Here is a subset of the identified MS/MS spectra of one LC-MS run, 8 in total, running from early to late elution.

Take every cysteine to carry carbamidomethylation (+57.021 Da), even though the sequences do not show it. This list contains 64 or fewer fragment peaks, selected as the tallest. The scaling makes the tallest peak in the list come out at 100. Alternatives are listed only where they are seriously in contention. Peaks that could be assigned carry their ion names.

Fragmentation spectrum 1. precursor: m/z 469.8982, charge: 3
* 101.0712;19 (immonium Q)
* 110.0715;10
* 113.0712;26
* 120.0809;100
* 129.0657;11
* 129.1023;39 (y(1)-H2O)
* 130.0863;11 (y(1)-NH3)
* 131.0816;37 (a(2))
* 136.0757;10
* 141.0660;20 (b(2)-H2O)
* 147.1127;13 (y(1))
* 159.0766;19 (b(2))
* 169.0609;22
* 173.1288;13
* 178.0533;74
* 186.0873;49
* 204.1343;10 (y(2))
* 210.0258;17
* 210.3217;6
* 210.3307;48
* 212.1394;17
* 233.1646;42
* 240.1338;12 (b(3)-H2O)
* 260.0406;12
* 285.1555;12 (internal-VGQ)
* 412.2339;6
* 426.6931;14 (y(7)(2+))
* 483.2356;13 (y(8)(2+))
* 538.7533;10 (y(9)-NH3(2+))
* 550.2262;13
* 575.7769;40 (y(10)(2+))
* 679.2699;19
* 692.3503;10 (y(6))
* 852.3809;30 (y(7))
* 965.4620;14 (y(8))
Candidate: GTVGQICARTCGK
Conf.: very high
Bond coverage: 7 of 12

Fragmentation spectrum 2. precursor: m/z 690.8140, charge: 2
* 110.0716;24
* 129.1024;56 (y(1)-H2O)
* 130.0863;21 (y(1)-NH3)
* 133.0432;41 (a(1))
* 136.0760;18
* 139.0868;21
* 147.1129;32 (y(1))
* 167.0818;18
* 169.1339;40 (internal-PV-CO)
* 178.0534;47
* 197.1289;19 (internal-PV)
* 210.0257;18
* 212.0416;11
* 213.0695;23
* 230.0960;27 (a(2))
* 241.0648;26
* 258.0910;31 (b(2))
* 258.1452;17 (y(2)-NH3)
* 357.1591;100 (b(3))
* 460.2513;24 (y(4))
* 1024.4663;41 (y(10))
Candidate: CPVGSFSGEGQQK
Conf.: high
Bond coverage: 4 of 12

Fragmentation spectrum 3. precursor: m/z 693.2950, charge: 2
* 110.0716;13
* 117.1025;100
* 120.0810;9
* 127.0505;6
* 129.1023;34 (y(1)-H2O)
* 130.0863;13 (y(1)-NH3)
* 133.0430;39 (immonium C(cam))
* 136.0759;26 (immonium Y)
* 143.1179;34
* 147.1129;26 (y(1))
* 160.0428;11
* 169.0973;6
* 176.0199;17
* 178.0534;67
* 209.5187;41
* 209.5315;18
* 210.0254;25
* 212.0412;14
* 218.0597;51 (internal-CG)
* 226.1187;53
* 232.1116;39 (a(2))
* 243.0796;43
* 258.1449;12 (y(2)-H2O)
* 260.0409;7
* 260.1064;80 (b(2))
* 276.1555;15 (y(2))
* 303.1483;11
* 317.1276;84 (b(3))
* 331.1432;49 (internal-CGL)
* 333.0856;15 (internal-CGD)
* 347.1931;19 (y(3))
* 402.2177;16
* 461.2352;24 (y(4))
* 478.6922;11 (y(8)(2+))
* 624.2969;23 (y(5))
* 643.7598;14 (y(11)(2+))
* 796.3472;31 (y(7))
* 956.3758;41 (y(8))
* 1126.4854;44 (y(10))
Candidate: VCGLCGDYNAEK
Conf.: very high
Bond coverage: 10 of 11

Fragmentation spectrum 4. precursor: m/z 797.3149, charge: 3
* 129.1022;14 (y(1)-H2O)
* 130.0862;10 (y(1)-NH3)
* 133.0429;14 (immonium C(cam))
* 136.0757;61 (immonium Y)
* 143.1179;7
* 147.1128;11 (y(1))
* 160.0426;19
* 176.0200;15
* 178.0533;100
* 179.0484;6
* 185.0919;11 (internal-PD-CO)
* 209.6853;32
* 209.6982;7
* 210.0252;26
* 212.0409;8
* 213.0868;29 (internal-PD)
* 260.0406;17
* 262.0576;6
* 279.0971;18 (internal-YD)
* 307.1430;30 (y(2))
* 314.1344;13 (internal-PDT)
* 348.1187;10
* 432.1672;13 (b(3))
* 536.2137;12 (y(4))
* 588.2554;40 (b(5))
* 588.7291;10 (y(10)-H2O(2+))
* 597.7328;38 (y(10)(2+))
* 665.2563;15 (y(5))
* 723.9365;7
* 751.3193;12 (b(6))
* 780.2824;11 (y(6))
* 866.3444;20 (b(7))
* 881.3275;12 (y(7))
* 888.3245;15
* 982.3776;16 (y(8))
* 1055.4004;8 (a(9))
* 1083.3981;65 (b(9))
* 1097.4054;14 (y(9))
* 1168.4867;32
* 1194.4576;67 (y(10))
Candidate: RCDGVYDCGLPDTTDENDCK
Conf.: very high
Bond coverage: 14 of 19 | Source protein: SCO-spondin (BOX15_Mlig000138g1, A0A267FNX5) | Location: 1588-1607 | Taxon: Macrostomum lignano

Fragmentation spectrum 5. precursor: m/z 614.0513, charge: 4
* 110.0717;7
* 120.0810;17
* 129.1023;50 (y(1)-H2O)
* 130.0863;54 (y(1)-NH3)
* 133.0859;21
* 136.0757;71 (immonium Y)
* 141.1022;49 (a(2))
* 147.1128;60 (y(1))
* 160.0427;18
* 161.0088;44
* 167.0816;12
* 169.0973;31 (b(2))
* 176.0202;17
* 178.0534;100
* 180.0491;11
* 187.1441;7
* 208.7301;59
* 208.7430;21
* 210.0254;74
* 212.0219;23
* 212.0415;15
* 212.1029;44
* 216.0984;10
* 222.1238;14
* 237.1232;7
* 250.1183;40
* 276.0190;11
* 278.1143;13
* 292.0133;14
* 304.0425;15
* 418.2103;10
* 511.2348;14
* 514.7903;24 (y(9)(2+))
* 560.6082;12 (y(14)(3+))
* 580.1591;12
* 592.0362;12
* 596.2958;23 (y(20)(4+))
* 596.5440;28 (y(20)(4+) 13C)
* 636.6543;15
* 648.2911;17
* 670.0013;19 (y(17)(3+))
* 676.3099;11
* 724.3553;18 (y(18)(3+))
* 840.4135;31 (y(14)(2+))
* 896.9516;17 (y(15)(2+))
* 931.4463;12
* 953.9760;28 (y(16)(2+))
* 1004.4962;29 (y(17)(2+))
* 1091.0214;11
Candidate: APNYTNLGCYRDTGERDLPLK
Conf.: high
Bond coverage: 9 of 20

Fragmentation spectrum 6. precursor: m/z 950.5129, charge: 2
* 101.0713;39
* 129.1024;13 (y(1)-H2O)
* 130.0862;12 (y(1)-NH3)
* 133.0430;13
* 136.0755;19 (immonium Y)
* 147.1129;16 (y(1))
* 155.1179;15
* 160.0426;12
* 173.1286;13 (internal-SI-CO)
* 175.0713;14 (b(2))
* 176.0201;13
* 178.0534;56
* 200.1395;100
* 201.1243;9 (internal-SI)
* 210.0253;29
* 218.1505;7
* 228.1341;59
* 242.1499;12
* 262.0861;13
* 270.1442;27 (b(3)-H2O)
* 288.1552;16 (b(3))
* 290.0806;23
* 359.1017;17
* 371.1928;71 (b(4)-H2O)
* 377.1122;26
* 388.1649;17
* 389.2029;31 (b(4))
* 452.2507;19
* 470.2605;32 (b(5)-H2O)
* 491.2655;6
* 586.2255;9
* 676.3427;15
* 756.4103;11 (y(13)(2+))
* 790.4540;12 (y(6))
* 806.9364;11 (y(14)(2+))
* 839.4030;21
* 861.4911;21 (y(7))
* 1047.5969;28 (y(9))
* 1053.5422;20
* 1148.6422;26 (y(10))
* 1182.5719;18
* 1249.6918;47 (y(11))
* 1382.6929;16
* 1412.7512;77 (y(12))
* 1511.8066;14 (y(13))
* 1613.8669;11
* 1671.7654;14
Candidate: SSITVYTTSVAWRLTSK
Conf.: very high
Bond coverage: 10 of 16

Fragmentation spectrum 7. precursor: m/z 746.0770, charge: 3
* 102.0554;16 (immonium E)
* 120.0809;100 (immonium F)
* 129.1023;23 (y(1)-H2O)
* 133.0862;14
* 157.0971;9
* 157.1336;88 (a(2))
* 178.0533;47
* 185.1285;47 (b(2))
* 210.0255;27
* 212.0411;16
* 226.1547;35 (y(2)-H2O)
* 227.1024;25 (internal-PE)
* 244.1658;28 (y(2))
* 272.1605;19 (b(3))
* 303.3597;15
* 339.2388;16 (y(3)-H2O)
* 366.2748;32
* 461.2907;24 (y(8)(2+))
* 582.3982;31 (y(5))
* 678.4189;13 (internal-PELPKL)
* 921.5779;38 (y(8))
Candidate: ALSPSQLENVEFPELPKLPK
Conf.: high
Bond coverage: 5 of 19

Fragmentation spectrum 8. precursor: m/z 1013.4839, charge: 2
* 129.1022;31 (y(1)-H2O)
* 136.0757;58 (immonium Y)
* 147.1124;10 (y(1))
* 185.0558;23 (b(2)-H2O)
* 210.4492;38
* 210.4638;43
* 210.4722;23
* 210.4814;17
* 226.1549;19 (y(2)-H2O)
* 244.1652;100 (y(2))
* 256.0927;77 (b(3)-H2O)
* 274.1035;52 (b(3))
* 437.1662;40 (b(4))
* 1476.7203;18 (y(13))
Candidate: DSAYLGCFIDNAARDLPK
Conf.: high
Bond coverage: 5 of 17

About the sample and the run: The sample was obtained from Macrostomum lignano. Sample details: strain: DV1; material: adhesive footprints. The digesting enzyme was trypsin. The instrument in this experiment was Q Exactive; ions were fragmented by HCD.